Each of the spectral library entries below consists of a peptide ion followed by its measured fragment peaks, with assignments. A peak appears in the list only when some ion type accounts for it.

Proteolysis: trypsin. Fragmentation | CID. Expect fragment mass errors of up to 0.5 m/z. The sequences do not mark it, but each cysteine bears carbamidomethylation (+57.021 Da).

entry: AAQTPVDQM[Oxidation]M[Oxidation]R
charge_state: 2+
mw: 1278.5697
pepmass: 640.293
moz: [1009.2, 909.1, 908.1, 712.0, 631.0, 597.0, 569.2, 568.1, 550.1, 505.2, 454.8, 373.0, 372.0, 354.0]
h: [23, 54, 100, 27, 92, 23, 42, 15, 15, 19, 21, 14, 44, 10]
ann: ["y8", "y7 isotope", "y7", "y5", "precursor-H2O^2+", "y4", "y9^2+", "b6", "b6-H2O", "y8^2+", "y7^2+", "b4 isotope", "b4", "b4-H2O"]
Reliability: secure